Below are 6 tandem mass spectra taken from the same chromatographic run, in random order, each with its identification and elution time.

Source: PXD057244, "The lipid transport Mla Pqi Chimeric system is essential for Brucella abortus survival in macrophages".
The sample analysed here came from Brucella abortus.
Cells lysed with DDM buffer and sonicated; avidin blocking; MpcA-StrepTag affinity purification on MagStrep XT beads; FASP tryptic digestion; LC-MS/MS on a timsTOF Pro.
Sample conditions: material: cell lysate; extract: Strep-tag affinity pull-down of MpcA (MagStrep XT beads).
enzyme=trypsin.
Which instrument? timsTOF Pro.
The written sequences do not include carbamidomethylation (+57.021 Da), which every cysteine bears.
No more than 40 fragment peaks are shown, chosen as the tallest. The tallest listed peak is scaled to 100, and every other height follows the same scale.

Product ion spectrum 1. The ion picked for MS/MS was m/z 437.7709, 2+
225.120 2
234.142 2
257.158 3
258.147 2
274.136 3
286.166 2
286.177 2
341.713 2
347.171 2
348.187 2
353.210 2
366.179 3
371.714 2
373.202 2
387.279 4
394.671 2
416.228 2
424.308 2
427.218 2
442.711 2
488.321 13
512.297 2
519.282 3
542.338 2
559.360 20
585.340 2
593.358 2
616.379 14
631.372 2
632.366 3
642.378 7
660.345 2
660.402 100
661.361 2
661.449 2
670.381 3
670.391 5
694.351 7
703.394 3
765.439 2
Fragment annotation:
m/z 387.279: y_3
m/z 488.321: y_4
m/z 559.360: y_5
m/z 660.402: y_6
m/z 257.158: y_2-17
m/z 542.338: y_5-17
m/z 286.177: internal ITA
Putative IDs: {"TITATLVR": 0.98}
tR = 24.3 min

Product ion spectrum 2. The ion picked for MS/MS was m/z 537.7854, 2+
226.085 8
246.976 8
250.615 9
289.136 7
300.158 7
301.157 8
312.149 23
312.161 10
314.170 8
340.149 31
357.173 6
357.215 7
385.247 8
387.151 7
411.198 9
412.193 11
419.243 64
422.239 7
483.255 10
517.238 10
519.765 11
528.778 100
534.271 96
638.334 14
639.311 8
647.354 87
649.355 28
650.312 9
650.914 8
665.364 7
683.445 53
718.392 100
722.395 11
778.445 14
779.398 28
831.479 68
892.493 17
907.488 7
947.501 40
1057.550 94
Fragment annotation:
m/z 419.243: y_3
m/z 534.271: y_4
m/z 647.354: y_5
m/z 718.392: y_6
m/z 831.479: y_7
m/z 357.173: b_3
m/z 289.136: y_2-17
m/z 226.085: b_2-18
m/z 340.149: b_3-17
m/z 528.778: prec-18^2
m/z 300.158: internal DIA
Putative IDs: {"QDIALDLMR": 0.99}
tR = 38.3 min

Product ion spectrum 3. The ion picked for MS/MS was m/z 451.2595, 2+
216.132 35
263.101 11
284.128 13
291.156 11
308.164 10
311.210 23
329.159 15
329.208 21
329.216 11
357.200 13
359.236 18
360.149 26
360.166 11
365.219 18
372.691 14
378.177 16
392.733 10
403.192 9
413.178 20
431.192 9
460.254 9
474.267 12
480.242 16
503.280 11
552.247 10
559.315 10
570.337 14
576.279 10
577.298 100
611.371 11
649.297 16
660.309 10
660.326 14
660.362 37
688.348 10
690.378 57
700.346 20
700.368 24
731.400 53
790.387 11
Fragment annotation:
m/z 460.254: y_4
m/z 559.315: y_5
m/z 660.362: y_6
m/z 731.400: y_7
m/z 357.200: y_7-18^2
Putative IDs: {"AVATVDGIR": 0.99}
tR = 19.3 min

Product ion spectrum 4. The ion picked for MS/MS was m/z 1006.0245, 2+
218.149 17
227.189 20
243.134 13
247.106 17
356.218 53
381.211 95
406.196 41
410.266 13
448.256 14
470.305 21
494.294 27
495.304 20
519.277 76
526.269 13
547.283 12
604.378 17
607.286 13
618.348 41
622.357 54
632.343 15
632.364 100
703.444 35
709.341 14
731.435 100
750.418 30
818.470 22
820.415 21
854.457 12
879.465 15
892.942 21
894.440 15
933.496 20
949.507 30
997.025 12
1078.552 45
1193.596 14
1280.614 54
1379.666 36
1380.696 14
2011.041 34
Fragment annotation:
m/z 218.149: y_2
m/z 381.211: y_3
m/z 494.294: y_4
m/z 622.357: y_5
m/z 750.418: y_6
m/z 949.507: y_8
m/z 1078.552: y_9
m/z 1193.596: y_10
m/z 1280.614: y_11
m/z 1379.666: y_12
m/z 892.942: y_15^2
m/z 356.218: b_3
m/z 519.277: b_4
m/z 632.364: b_5
m/z 731.435: b_6
m/z 818.470: b_7
m/z 933.496: b_8
m/z 703.444: a_6
m/z 997.025: prec-18^2
m/z 2011.041: prec
m/z 243.134: internal LE
m/z 406.196: internal LEY
Putative IDs: {"LLEYLVSDEAQQQIYAK": 0.99}
tR = 40.1 min

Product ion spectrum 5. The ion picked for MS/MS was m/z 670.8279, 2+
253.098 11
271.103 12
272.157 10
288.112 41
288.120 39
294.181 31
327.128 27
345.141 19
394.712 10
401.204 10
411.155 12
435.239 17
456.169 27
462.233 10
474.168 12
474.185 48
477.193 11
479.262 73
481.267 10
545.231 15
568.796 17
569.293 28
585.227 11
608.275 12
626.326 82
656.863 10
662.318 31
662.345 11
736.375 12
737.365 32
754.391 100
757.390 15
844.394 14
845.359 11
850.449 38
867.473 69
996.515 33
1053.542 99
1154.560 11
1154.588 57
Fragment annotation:
m/z 294.181: y_2
m/z 479.262: y_4
m/z 626.326: y_5
m/z 754.391: y_6
m/z 867.473: y_7
m/z 996.515: y_8
m/z 1053.542: y_9
m/z 1154.588: y_10
m/z 288.120: b_3
m/z 345.141: b_4
m/z 474.185: b_5
m/z 462.233: y_4-17
m/z 737.365: y_6-17
m/z 850.449: y_7-17
m/z 568.796: y_10-18^2
m/z 327.128: b_4-18
m/z 456.169: b_5-18
m/z 844.394: b_8-18
m/z 662.318: prec-17^2
m/z 401.204: internal TGEI
Putative IDs: {"DATGEIQFGQFK": 0.99}
tR = 36.3 min

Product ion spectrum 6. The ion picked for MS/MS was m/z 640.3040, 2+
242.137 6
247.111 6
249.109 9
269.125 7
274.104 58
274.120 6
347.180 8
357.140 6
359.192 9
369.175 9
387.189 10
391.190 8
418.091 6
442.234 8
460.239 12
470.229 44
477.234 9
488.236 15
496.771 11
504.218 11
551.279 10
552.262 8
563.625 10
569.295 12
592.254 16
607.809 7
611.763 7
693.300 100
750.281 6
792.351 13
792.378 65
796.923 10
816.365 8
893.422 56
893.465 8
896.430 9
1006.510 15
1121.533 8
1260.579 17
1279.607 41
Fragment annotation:
m/z 477.234: y_5
m/z 592.254: y_6
m/z 693.300: y_7
m/z 792.378: y_8
m/z 893.422: y_9
m/z 1006.510: y_10
m/z 1121.533: y_11
m/z 274.104: b_3
m/z 387.189: b_4
m/z 488.236: b_5
m/z 552.262: y_11-18^2
m/z 369.175: b_4-18
m/z 470.229: b_5-18
m/z 569.295: b_6-18
m/z 359.192: a_4
m/z 460.239: a_5
m/z 1279.607: prec
Putative IDs: {"TGDLTVTDADGSK": 0.99}
tR = 16.6 min